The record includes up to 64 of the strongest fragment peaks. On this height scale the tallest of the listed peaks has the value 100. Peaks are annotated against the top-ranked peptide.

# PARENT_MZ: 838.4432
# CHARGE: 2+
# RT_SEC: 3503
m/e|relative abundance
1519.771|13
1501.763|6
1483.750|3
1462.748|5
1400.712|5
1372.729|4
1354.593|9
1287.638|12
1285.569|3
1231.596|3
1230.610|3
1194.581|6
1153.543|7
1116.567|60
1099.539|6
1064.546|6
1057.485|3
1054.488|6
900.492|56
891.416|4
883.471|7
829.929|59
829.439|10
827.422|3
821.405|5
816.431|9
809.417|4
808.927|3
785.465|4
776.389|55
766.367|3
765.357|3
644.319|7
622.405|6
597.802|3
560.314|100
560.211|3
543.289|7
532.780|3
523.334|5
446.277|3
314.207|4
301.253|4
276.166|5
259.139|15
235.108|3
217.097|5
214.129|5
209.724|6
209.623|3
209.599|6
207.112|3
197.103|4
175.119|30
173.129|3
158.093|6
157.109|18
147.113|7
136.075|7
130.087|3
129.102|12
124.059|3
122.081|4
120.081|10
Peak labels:
- y1 +R, 175.119
- y2 +T, 276.166
- y5 +NGI, 560.314
- y7 +TD, 776.389
- y8 +D, 891.416
- y10 +VY, 1153.543
- y13 +PLV, 1462.748
- y14 +G, 1519.771
- b2 +RG, 214.129
- b5 +PLV, 523.334
- b6 +V, 622.405
- b7 +Y, 785.465
- b8 +D, 900.492
- b10 +TD, 1116.567
- b11 +N, 1230.610
- b12 +G, 1287.638
- b12++, 644.319
- b13 +I, 1400.712
- b14 +T, 1501.763
- y1-H2O, 157.109
- y1-NH3, 158.093
- y2-NH3, 259.139
- y5-NH3, 543.289
- b2-NH3, 197.103
- b8-NH3, 883.471
- b10-NH3, 1099.539
- b14-H2O, 1483.750
- a13, 1372.729
- precursor-H2O++, 829.439
- precursor-NH3++, 829.929
- immonium Y, 136.075
Peptide candidates:
1) RGPLVVYDTDNGITR (99%)
Chemical formula: C72H118N22O24
Theoretical neutral mass: 1674.8689 Da
Precursor error: +1.7 ppm
Matched intensity: 77%
Backbone bonds with an ion: 11 of 14
From protein: Large ribosomal subunit protein uL4 C-terminal domain-containing protein (PANT1444_LOCUS7470, A0A7S0EDW9)
Measured neutral mass: 1674.872 Da
Order not fixed by the main ion series: P3-V5, T9-D10

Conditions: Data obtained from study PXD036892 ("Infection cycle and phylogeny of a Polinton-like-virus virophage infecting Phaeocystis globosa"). The sample: method: Q Exactive HF. Proteolysis was carried out with trypsin. Method used for fragmentation: HCD.